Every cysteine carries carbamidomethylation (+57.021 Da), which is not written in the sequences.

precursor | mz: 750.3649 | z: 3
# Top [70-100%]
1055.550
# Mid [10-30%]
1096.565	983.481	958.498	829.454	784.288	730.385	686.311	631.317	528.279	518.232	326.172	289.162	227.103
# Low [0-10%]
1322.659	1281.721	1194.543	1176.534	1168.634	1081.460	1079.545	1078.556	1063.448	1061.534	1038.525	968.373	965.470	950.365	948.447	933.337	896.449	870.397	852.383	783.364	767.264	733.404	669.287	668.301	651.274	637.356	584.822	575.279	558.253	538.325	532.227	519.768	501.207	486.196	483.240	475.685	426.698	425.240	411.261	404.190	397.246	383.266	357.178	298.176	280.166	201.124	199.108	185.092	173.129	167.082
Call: SLSS(ph)SNQPSLLPEVVLNDNR
How sure: 0.40
Next best: SLS(ph)SSNQPSLLPEVVLNDNR, probability 0.30; SLSSS(ph)NQPSLLPEVVLNDNR, probability 0.25; S(ph)LSSSNQPSLLPEVVLNDNR, probability 0.05
Precursor neutral mass: 2248.073 Da
Matched peaks under the best match: 167.082 (int. PS-H2O), 173.129 (a2), 185.092 (int. PS), 199.108 (int. PE-CO), 201.124 (b2), 227.103 (int. PE), 280.166 (int. PSL-H2O), 289.162 (y2), 298.176 (int. PSL), 326.172 (int. PEV), 357.178 (b4-H3PO4), 404.190 (y3), 411.261 (int. PSLL), 425.240 (int. PEVV), 501.207 (y4-NH3), 518.232 (y4), 519.768 (y9-NH3(2+)), 528.279 (y9(2+)), 538.325 (int. PEVVL), 558.253 (b6-H3PO4), 584.822 (y10(2+)), 631.317 (y5), 637.356 (int. PSLLPE), 686.311 (b7-H3PO4), 730.385 (y6), 733.404 (y13(2+)), 767.264 (b7-NH3), 783.364 (b8-H3PO4), 784.288 (b7), 829.454 (y7), 870.397 (b9-H3PO4), 950.365 (b9-H2O), 958.498 (y8), 968.373 (b9), 983.481 (b10-H3PO4), 1038.525 (y9-NH3), 1055.550 (y9), 1063.448 (b10-H2O), 1081.460 (b10), 1096.565 (b11-H3PO4), 1168.634 (y10), 1176.534 (b11-H2O), 1194.543 (b11), 1281.721 (y11), 1322.659 (b13-H3PO4)

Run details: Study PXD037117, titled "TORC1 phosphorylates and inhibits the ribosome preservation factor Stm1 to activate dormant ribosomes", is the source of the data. The study's record names Saccharomyces cerevisiae and Homo sapiens. The sample: extract: phosphopeptides (Fe(III)-IMAC enrichment). The mass spectrometer was Orbitrap Fusion Lumos.